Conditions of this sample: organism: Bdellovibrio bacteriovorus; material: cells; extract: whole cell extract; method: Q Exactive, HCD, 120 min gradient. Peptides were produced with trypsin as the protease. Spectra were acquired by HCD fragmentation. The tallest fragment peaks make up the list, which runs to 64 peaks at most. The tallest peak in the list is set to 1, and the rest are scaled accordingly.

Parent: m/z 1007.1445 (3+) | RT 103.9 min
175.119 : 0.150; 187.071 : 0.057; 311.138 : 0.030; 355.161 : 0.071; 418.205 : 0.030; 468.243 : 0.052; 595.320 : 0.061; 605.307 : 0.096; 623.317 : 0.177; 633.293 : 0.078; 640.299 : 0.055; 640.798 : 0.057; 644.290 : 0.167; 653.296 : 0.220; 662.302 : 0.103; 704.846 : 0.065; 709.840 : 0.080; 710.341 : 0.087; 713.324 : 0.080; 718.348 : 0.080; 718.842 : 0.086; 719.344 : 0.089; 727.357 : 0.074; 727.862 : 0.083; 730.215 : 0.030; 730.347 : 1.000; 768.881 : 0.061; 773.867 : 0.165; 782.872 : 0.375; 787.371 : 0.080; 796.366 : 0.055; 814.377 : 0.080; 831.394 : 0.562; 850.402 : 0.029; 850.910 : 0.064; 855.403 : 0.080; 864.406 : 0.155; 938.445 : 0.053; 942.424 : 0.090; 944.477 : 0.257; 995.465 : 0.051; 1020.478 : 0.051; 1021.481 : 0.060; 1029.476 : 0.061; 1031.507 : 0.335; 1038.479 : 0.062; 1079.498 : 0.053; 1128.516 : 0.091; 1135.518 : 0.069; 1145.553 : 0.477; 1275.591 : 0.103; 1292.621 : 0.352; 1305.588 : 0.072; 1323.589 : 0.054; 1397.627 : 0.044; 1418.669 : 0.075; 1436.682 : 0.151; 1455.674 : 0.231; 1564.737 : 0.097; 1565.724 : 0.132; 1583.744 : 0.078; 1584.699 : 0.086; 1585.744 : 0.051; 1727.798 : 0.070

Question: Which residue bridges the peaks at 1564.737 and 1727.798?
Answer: Peak-to-peak difference 163.061; matches tyrosine (Y), residue mass 163.063.

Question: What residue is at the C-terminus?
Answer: Arginine, R.

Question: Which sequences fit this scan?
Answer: EGVSIHPYHDSTLQYFNSLTPSQQDR, firm, 99%

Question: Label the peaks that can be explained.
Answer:
- y1, 175.119
- y3, 418.205
- y5, 633.293
- y6, 730.347
- y7, 831.394
- y8, 944.477
- y9, 1031.507
- y10, 1145.553
- y11, 1292.621
- y12, 1455.674
- y13, 1583.744
- b2, 187.071
- b6, 623.317
- b10, 1135.518
- b12, 1323.589
- b12 2+, 662.302
- b13, 1436.682
- b13 2+, 718.842
- b14, 1564.737
- b14 2+, 782.872
- b15, 1727.798
- b15 2+, 864.406
- b18 2+, 1038.479
- y6-NH3, 713.324
- y10-NH3, 1128.516
- y11-NH3, 1275.591
- y12-H2O 2+, 719.344
- y13-H2O, 1565.724
- b4-H2O, 355.161
- b5-H2O, 468.243
- b6-H2O, 605.307
- b12-H2O, 1305.588
- b12-H2O 2+, 653.296
- b13-H2O, 1418.669
- b13-H2O 2+, 709.840
- b14-H2O 2+, 773.867
- b15-H2O 2+, 855.403
- b18-H2O 2+, 1029.476
- a6, 595.320
- int. YF, 311.138
- b13-H2O 2+ isotope, 710.341

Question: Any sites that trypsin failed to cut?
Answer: No, none.

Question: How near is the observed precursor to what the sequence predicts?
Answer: Referenced to the computed m/z of 1007.1442, the error is +0.3 ppm.